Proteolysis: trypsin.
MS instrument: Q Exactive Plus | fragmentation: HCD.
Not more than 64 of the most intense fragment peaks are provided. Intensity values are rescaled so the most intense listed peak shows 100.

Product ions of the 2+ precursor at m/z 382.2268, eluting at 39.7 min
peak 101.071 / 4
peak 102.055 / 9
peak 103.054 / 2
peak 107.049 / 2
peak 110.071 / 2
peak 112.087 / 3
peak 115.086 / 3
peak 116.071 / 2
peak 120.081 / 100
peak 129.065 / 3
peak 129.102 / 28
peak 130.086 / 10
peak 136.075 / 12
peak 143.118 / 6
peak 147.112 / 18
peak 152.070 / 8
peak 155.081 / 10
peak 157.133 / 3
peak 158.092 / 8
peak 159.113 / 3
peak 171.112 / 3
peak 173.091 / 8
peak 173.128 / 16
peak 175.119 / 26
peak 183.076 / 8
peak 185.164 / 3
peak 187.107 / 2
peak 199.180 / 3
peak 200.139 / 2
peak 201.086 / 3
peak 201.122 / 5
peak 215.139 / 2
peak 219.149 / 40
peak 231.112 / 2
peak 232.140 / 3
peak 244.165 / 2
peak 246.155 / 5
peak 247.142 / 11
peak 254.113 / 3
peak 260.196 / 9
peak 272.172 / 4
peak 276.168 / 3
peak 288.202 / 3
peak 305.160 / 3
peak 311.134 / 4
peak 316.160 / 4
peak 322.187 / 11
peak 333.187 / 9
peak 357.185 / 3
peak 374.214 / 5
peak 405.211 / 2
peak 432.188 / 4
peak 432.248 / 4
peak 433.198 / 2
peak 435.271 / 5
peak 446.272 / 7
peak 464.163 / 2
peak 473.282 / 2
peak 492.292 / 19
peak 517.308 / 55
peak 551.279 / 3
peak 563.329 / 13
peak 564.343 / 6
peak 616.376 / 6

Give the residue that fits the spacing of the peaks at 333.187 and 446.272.
Delta = 113.085; match: leucine or isoleucine (L/I) (residue mass 113.084).

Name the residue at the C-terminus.
R, arginine.

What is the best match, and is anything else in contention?
  FVAIGTR	confident

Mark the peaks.
imm(R-17) (112.087), imm(F) (120.081), VA-28 internal (143.118), y1-17 (158.092), VA internal (171.112), y1 (175.119), a2 (219.149), b2 (247.142), y2 (276.168), y3-17 (316.160), y3 (333.187), y4 (446.272), y5 (517.308), y6 (616.376)